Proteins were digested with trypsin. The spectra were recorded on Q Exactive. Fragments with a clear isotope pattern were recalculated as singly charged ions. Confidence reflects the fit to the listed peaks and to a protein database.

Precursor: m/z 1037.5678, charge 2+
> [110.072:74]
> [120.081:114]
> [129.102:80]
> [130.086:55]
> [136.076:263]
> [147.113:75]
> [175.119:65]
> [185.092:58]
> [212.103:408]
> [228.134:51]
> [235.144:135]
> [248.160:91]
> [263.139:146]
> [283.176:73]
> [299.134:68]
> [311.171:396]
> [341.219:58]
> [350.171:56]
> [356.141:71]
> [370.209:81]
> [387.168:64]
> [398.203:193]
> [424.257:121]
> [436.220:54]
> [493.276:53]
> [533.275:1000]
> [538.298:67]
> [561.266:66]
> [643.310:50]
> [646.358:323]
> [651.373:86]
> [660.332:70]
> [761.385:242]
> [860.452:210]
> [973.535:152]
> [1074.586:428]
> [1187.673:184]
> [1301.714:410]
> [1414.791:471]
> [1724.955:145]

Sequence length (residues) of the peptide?
The peptide is 19 residues long.

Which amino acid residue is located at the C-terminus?
Lysine, i.e. K.

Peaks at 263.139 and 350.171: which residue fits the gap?
For a gap of 87.032, the match is serine (S), with residue mass 87.032.

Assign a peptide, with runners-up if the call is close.
- VYSPNVLNLTLVDLPGMTK (0.99)

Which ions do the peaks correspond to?
ion	m/z
y_1-H2O	129.10
y_1-NH3	130.09
imm. Y	136.08
y_1	147.11
internal-SP	185.09
internal-PN	212.10
internal-LN	228.13
a_2	235.14
y_2	248.16
b_2	263.14
internal-SPN	299.13
internal-PNV	311.17
internal-LNL	341.22
b_3	350.17
internal-PGMT	387.17
internal-SPNV	398.20
internal-PNVL	424.26
y_4	436.22
y_5	533.28
internal-PNVLN	538.30
b_5	561.27
b_6-NH3	643.31
y_6	646.36
b_6	660.33
y_7	761.39
y_8	860.45
y_9	973.54
y_10	1074.59
y_11	1187.67
y_12	1301.71
y_13	1414.79
y_16	1724.96

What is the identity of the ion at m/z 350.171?
At m/z 350.171 the ion is b_3, which denotes the first 3 residues (VYS), charge 1+.

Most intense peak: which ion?
m/z 533.275 corresponds to y_5, i.e. the last 5 residues (PGMTK), charge 1+.